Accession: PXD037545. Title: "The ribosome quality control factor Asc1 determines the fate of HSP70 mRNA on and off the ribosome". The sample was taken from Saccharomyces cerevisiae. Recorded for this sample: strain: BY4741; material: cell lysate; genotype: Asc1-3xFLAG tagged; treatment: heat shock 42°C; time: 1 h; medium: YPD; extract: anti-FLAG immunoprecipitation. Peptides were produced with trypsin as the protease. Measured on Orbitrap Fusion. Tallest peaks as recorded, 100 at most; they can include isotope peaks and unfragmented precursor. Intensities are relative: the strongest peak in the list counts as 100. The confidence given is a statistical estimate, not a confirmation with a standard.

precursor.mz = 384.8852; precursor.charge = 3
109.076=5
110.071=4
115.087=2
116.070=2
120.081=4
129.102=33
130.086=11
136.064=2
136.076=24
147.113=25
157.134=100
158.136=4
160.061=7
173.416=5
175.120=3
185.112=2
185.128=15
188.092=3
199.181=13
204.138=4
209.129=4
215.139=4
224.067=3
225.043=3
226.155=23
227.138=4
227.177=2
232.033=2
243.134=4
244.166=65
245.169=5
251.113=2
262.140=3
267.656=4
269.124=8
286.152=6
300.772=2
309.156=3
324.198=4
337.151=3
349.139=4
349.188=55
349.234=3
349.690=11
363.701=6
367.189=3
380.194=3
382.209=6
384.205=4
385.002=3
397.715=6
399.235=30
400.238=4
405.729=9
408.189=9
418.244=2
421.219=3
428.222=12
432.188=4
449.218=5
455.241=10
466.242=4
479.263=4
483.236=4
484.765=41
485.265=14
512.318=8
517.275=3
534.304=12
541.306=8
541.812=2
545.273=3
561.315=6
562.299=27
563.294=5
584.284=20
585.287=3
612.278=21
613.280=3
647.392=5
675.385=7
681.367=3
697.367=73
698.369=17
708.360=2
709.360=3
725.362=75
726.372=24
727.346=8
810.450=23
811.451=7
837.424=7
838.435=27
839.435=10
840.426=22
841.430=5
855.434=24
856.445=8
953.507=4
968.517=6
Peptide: ALIERYYPK
Assignment confidence: 99%
Modified residues: none
Elemental formula: C55H85N13O14
Theoretical neutral mass: 1151.6339 Da
Bonds covered: 6 of 8
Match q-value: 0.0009
Observed mass: 1151.634 Da
Order not fixed by the main ion series: R5-Y7
Peak labels: 147.113 y1, 244.166 y2, 363.701 y5^2, 855.434 y6, 428.222 y6^2, 968.517 y7, 484.765 y7^2, 541.306 y8^2, 185.128 b2, 455.241 b7^2, 129.102 y1-H2O, 130.086 y1-NH3, 226.155 y2-H2O, 227.138 y2-NH3, 709.360 y5-NH3, 837.424 y6-H2O, 157.134 a2, 399.235 internal-IER, 449.218 internal-ERY, 483.236 internal-RYY, 512.318 internal-LIER, 562.299 internal-IERY, 612.278 internal-ERYY, 136.076 imm(Y), 158.136 a2 isotope, 245.169 y2 isotope, 400.238 internal-IER isotope, 485.265 y7^2 isotope, 541.812 y8^2 isotope, 613.280 internal-ERYY isotope